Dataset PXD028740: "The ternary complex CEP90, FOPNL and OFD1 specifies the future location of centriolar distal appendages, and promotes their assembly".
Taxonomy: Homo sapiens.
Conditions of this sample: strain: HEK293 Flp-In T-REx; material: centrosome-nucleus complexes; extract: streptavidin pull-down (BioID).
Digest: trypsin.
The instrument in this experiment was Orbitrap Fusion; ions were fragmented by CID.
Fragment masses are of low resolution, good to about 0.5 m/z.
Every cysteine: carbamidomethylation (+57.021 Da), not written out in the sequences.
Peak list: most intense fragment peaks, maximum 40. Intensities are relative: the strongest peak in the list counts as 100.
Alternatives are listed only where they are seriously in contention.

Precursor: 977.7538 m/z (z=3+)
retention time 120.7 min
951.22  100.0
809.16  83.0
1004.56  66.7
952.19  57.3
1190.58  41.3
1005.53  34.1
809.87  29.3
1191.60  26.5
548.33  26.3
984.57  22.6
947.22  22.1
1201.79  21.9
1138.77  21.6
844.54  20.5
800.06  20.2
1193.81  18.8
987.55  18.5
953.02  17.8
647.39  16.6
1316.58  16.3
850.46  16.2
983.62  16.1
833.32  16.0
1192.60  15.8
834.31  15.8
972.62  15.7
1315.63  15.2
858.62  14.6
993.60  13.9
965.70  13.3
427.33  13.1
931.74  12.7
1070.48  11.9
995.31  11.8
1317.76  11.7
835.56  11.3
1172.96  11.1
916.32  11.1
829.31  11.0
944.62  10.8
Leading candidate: GLSSADPNSDWNAPAEEWGNWVDEER
Probability: 90%
Modified residues: none
Theoretical neutral mass: 2930.2380 Da
Precursor mass error: +0.5 ppm
Backbone bonds with an ion: 8 of 25
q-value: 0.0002
Taxon: Homo sapiens
Measured neutral mass: 2930.240 Da
Peptide ends: one end was not made by the enzyme
Order not fixed by the main ion series: G1-S9, D10-N12, P14-E17, G19-N20, D23-R26
Annotation: 548.33 [y4], 647.39 [y5], 800.06 [y13-H2O^2], 809.16 [y13^2], 829.31 [b9], 833.32 [y6], 835.56 [y14-H2O^2], 844.54 [y14^2], 987.55 [y8-NH3], 1004.56 [y8], 1005.53 [y8 isotope], 1190.58 [y9], 1191.60 [y9 isotope], 1315.63 [b13]